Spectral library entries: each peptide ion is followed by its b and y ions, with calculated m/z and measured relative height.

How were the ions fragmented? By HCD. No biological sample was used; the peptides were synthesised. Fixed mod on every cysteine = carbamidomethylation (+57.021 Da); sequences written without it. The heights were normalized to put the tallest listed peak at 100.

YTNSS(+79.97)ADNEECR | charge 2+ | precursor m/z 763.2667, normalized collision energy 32
175.119(27.0) y1;
265.118(66.0) b2;
335.150(55.0) y2;
379.161(25.0) b3;
464.192(49.0) y3;
466.193(7.0) b4;
593.235(39.0) y4;
707.278(100.0) y5;
822.305(97.0) y6;
893.342(95.0) y7;
1060.340(32.0) y8;
1147.372(25.0) y9;
1261.415(28.0) y10

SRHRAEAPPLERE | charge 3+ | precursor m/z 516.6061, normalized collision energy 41
148.060(19.0) y1;
244.140(10.0) b2;
269.154(11.0) b4(2+);
304.162(24.0) y2;
304.672(5.0) b5(2+);
322.174(20.0) y5(2+);
369.194(55.0) b6(2+);
370.701(27.0) y6(2+);
381.199(6.0) b3;
404.712(69.0) b7(2+);
433.204(11.0) y3;
453.239(22.0) b8(2+);
501.765(16.0) b9(2+);
546.288(15.0) y4;
558.307(22.0) b10(2+);
622.828(23.0) b11(2+);
643.341(100.0) y5;
652.839(16.0) y11(2+);
740.394(35.0) y6;
811.431(15.0) y7;
1011.511(7.0) y9